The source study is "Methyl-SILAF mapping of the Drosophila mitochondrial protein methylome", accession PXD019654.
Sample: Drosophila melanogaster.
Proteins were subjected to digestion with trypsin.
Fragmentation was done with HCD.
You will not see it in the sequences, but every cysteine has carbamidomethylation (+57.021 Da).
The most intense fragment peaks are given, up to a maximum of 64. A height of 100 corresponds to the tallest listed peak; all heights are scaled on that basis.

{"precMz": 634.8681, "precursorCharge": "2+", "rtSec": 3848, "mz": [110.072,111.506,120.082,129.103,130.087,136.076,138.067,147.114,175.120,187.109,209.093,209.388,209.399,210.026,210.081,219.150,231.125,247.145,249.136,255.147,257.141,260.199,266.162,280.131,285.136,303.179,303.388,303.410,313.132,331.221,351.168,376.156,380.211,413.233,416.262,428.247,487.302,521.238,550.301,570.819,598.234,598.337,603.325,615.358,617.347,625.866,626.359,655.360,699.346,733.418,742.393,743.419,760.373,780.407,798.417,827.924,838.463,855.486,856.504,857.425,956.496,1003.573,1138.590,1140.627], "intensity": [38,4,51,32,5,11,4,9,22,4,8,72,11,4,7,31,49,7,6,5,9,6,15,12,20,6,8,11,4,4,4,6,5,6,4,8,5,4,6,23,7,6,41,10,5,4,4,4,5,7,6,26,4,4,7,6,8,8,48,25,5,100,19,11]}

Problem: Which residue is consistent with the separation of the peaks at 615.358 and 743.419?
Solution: Subtraction gives 128.061, which matches the residue mass of glutamine (Q) (128.059).

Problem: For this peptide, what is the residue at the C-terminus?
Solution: It is arginine (R).

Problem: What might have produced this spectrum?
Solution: KHFLQQALQR
Posterior probability: 0.99

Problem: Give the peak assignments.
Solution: {"immonium H": 110.072, "immonium F": 120.082, "y1": 175.120, "b2-NH3": 249.136, "internal HF-CO": 257.141, "b2": 266.162, "internal HF": 285.136, "y2": 303.179, "b3": 413.233, "y3": 416.262, "y4": 487.302, "y9²⁺": 570.819, "y5-NH3": 598.337, "y5": 615.358, "precursor-H2O²⁺": 625.866, "precursor-NH3²⁺": 626.359, "y6": 743.419, "y7": 856.504, "y8": 1003.573, "y9": 1140.627}

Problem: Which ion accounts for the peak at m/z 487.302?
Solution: mz=487.302; ion=y4; description=the last 4 residues (ALQR), charge 1+

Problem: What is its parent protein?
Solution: Dynamin-like GTPase OPA1, mitochondrial (Opa1, A1Z9N0), residues 855 to 864 (shared; other genes: 1).

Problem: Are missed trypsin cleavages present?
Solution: The missed-cleavage count is 1, with no cut after K1.